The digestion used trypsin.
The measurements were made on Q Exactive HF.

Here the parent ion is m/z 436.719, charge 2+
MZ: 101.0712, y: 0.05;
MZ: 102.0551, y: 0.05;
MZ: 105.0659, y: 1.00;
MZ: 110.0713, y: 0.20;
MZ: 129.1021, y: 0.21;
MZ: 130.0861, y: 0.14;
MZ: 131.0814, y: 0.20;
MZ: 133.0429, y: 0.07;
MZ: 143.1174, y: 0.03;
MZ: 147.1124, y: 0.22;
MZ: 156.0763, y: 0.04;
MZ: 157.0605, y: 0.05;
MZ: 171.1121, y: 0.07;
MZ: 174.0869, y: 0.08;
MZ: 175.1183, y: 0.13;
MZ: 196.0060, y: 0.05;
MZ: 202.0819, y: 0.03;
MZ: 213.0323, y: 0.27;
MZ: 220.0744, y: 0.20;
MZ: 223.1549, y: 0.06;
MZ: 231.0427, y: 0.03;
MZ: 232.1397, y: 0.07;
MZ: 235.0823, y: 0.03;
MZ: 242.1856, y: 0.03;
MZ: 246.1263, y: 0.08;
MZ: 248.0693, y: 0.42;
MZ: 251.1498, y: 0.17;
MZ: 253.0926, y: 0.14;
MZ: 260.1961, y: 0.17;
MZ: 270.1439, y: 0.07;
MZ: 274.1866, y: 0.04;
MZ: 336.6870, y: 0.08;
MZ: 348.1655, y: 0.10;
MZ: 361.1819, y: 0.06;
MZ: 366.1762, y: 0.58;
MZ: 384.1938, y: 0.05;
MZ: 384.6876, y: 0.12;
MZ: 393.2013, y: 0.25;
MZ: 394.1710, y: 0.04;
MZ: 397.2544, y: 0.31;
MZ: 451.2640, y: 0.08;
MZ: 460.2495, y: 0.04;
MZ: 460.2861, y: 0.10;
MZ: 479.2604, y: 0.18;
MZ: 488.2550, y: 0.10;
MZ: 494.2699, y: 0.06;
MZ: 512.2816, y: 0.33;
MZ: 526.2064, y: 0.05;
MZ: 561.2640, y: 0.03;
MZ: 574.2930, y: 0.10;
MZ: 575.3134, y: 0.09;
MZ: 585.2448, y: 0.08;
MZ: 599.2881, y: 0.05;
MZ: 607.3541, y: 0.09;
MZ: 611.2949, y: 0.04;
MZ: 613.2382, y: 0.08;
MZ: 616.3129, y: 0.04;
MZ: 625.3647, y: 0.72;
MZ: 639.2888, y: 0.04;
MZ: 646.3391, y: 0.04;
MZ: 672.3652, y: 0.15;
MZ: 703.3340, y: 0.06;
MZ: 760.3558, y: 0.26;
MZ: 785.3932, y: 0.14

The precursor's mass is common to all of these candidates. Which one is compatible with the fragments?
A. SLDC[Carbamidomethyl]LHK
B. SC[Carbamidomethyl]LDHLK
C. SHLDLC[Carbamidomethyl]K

The answer is B. For the b and y ions, the match counts are 4 for A, 9 for B and 3 for C.

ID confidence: 99%
Fragment matches: 110.0713 = immonium H | 129.1021 = y1-H2O | 130.0861 = y1-NH3 | 133.0429 = immonium C(cam) | 147.1124 = y1 | 220.0744 = a2 | 242.1856 = y2-H2O | 248.0693 = b2 | 260.1961 = y2 | 366.1762 = LDH internal | 384.1938 = y6-H2O++ | 384.6876 = y6-NH3++ | 393.2013 = y6++ | 397.2544 = y3 | 479.2604 = LDHL internal | 494.2699 = y4-H2O | 512.2816 = y4 | 526.2064 = C[Carbamidomethyl]LDH internal | 585.2448 = a5 | 607.3541 = y5-H2O | 613.2382 = b5 | 625.3647 = y5 | 785.3932 = y6